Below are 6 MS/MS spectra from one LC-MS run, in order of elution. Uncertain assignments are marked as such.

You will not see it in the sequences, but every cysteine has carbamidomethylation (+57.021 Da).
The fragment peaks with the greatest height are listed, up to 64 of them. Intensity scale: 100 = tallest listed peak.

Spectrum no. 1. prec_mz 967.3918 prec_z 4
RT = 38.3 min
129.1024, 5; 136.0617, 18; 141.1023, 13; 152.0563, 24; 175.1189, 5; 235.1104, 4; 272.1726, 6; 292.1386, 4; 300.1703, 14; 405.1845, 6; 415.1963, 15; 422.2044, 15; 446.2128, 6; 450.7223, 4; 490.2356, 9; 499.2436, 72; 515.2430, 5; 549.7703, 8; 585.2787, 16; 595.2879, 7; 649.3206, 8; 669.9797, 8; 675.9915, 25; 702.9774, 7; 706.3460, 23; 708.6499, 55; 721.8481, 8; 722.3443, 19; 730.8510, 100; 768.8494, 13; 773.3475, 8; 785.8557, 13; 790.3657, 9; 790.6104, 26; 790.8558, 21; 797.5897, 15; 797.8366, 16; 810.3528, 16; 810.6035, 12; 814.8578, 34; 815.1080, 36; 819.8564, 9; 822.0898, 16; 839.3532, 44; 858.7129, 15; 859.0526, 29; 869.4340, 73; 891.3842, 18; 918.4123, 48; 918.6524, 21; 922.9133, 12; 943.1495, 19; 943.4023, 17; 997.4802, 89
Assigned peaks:
mz,ion
175.1189,y1+ +R
649.3206,y7+
706.3460,y8+ +G
422.2044,y9++ +H
450.7223,y10++ +G
997.4802,y11+ +P
499.2436,y11++
549.7703,y12++ +T
585.2787,y13++ +A
730.8510,y16++ +PGH
708.6499,y22+++
891.3842,y28+++
300.1703,b2+ +IW
415.1963,b3+ +D
490.2356,y11-H2O++
721.8481,y16-H2O++
722.3443,y16-NH3++
595.2879,b5-H3PO4+
272.1726,a2+
292.1386,internal PGH
Proposed peptides:
1. IWDPT(+79.97)PSHT(+79.97)PAGAAT(+79.97)PGRGDT(+79.97)PGHATPGHGGATSSAR, 0.25
2. IWDPT(+79.97)PS(+79.97)HT(+79.97)PAGAATPGRGDT(+79.97)PGHATPGHGGATSSAR, 0.15
3. IWDPT(+79.97)PS(+79.97)HTPAGAAT(+79.97)PGRGDT(+79.97)PGHATPGHGGATSSAR, 0.10
4. IWDPTPS(+79.97)HT(+79.97)PAGAAT(+79.97)PGRGDT(+79.97)PGHATPGHGGATSSAR, 0.10
The peaks do not settle the modification site.

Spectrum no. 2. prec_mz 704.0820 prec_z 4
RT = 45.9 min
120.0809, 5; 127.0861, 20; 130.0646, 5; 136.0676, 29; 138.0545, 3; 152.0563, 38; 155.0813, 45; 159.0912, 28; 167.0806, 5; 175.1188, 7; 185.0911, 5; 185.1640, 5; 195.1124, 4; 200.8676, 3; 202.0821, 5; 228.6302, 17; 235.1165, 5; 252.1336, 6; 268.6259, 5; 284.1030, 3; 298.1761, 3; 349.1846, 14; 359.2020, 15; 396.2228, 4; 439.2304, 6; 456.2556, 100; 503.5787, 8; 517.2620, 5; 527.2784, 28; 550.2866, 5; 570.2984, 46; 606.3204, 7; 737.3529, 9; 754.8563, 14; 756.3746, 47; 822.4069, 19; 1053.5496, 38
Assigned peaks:
mz,ion
175.1188,y1+ +R
359.2020,y3+ +PS
456.2556,y4+ +P
228.6302,y4++
570.2984,y5+ +N
756.3746,y6+ +W
1053.5496,y9+ +PSL
527.2784,y9++
155.0813,b2+ +PG
252.1336,b3+ +P
349.1846,b4+ +P
439.2304,y4-NH3+
127.0861,a2+
167.0806,internal PS-H2O
185.0911,internal PS
195.1124,internal PP
235.1165,internal PH
298.1761,internal PSL
159.0912,imm(W)
Proposed peptides:
1. PGPPPSTSS(+79.97)PHLTAHSEPSLWNPPSR, 0.40
2. PGPPPS(+79.97)TSSPHLTAHSEPSLWNPPSR, 0.15
3. PGPPPSTS(+79.97)SPHLTAHSEPSLWNPPSR, 0.10
4. PGPPPSTSSPHLTAHS(+79.97)EPSLWNPPSR, 0.10
The peaks do not settle the modification site.

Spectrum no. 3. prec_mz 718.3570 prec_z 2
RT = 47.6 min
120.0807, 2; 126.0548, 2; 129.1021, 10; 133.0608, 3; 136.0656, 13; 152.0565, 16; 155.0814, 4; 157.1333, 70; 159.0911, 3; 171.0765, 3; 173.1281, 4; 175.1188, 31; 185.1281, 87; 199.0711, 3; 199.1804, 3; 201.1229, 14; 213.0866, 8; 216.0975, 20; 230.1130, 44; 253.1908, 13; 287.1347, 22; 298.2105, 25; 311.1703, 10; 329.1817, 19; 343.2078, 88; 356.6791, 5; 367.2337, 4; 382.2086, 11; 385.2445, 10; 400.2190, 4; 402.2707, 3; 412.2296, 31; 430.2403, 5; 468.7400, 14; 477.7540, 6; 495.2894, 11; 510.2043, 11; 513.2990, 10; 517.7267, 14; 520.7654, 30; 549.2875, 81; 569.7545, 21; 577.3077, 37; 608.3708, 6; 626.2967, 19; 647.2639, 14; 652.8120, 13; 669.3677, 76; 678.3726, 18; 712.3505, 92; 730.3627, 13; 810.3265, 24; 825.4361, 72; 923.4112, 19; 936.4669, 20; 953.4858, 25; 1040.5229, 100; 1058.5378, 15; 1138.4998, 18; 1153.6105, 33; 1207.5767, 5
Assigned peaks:
mz,ion
175.1188,y1+ +R
343.2078,y3+ +PA
510.2043,y4+ +S(+79.97)
647.2639,y5+ +H
810.3265,y6+ +Y
923.4112,y7+ +L
1138.4998,y9+ +SQ
569.7545,y9++
626.2967,y10++ +L
185.1281,b2+ +AL
298.2105,b3+ +L
385.2445,b4+ +S
513.2990,b5+ +Q
412.2296,y4-H3PO4+
549.2875,y5-H3PO4+
712.3505,y6-H3PO4+
356.6791,y6-H3PO4++
825.4361,y7-H3PO4+
953.4858,y8-H3PO4+
517.7267,y8-NH3++
1040.5229,y9-H3PO4+
520.7654,y9-H3PO4++
1153.6105,y10-H3PO4+
577.3077,y10-H3PO4++
367.2337,b4-H2O+
495.2894,b5-H2O+
608.3708,b6-H2O+
157.1333,a2+
669.3677,p-H3PO4++
173.1281,internal LS-CO
201.1229,internal LS
216.0975,internal SQ
311.1703,internal LSQ-H2O
329.1817,internal LSQ
Proposed peptides:
1. ALLSQLYHS(+79.97)PAR, 0.99
Modified residues: phosphorylation on S9
Precursor mass error: -1.8 ppm
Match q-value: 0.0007
Species: Homo sapiens
Termini: one end was not made by the enzyme
Residues the ladder does not order: A1-L2, P10-A11

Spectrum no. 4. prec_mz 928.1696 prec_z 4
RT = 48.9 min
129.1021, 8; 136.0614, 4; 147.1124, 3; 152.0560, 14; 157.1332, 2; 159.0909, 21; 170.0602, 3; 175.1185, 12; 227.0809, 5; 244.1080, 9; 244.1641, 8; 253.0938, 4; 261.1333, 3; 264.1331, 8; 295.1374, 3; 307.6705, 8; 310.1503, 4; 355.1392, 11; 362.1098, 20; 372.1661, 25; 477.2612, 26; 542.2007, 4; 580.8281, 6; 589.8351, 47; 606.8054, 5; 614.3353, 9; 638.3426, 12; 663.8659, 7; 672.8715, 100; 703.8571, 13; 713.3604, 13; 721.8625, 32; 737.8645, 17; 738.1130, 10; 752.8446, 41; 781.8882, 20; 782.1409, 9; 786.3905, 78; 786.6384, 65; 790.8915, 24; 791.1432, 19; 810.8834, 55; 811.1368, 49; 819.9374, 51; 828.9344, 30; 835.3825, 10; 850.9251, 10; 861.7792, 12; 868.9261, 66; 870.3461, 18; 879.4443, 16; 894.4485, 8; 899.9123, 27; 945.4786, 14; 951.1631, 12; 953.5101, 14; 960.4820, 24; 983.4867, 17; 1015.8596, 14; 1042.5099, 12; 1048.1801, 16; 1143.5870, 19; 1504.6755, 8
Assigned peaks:
mz,ion
175.1185,y1+ +R
614.3353,y5+
307.6705,y5++
953.5101,y8+ +PLE
477.2612,y8++
589.8351,y10++ +PK
721.8625,y12++ +PS(+79.97)
835.3825,y29++++
244.1080,b2+ +WG
372.1661,b3+ +Q
580.8281,y10-H2O++
672.8715,y12-H3PO4++
868.9261,y15-H3PO4++
355.1392,b3-NH3+
362.1098,internal PPS(+79.97)
159.0909,imm(W)
Proposed peptides:
1. WGQPPS(+79.97)PTPVPRPPDADPNT(+79.97)PS(+79.97)PKPLEGRPER, 0.50
2. WGQPPSPT(+79.97)PVPRPPDADPNT(+79.97)PS(+79.97)PKPLEGRPER, 0.25
3. WGQPPS(+79.97)PT(+79.97)PVPRPPDADPNTPS(+79.97)PKPLEGRPER, 0.05
The peaks do not settle the modification site.
Species: Homo sapiens

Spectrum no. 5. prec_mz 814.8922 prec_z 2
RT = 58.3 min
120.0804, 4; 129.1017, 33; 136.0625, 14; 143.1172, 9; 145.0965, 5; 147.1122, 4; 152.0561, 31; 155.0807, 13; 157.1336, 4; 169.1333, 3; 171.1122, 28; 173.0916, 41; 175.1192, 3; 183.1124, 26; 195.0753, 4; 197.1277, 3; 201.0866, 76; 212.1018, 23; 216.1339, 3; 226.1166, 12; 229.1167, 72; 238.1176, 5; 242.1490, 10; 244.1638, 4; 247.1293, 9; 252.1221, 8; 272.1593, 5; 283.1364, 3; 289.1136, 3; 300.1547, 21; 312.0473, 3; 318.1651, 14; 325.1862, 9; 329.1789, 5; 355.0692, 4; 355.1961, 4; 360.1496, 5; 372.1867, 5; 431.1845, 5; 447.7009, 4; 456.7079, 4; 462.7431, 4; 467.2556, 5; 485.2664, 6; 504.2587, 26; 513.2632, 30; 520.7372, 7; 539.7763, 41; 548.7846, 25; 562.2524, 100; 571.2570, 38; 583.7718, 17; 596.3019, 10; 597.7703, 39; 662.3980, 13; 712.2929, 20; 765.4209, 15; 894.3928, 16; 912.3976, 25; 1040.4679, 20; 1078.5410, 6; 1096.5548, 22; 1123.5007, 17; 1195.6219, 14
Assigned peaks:
mz,ion
247.1293,y2+ +EV
318.1651,y3+ +A
216.1339,b2+ +KS
712.2929,b6+
456.7079,b8++ +SL
1040.4679,b9+ +Q
520.7372,b9++
571.2570,b10++ +T
229.1167,y2-H2O+
300.1547,y3-H2O+
372.1867,b4-H3PO4+
894.3928,b8-H2O+
447.7009,b8-H2O++
1123.5007,b10-H2O+
562.2524,b10-H2O++
597.7703,b11-H2O++
242.1490,internal AVA
272.1593,internal TAV
Proposed peptides:
1. KSSS(+79.97)LESLQTAVAEV, 0.55
2. KSS(+79.97)SLESLQTAVAEV, 0.35
The peaks do not settle the modification site.

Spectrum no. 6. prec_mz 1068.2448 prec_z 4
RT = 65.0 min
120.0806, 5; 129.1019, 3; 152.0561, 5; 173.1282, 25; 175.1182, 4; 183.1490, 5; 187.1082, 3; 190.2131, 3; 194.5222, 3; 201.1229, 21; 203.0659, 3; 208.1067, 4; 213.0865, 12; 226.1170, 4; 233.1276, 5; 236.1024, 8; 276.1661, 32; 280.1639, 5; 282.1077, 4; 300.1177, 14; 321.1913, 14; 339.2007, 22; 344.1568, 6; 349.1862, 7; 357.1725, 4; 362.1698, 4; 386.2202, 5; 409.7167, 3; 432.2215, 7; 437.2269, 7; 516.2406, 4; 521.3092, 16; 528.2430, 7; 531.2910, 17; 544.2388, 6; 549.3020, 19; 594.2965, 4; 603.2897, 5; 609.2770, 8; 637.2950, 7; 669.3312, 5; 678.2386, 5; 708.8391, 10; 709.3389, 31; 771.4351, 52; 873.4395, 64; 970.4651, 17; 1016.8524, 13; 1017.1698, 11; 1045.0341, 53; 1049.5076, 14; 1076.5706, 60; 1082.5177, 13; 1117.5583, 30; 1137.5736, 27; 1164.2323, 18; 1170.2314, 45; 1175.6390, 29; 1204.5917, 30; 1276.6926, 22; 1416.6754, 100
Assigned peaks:
mz,ion
175.1182,y1+ +R
276.1661,y2+ +T
771.4351,y7+
386.2202,y7++
1076.5706,y10+ +GFT
1175.6390,y11+ +V
1276.6926,y12+ +T
1045.0341,y20++
201.1229,b2+ +TV
280.1639,y5-H2O++
357.1725,b4-H3PO4+
173.1282,a2+
120.0806,imm(F)
Proposed peptides:
1. TVSS(+79.97)PIPY(+79.97)TPS(+79.97)PSSSRPISPGLSYASHTVGFTPPTSLTR, 0.20
2. TVSS(+79.97)PIPY(+79.97)TPSPSSSRPIS(+79.97)PGLSYASHTVGFTPPTSLTR, 0.15
3. TVSS(+79.97)PIPY(+79.97)T(+79.97)PSPSSSRPISPGLSYASHTVGFTPPTSLTR, 0.10
The peaks do not settle the modification site.

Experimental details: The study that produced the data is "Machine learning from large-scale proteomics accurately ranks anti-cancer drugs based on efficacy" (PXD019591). The sample analysed here came from Homo sapiens. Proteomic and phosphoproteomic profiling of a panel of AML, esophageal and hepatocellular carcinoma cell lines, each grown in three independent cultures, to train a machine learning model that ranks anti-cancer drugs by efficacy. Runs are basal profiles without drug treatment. The sample: material: cancer cell line. Enzyme: trypsin. The measurements were made on Q Exactive Plus.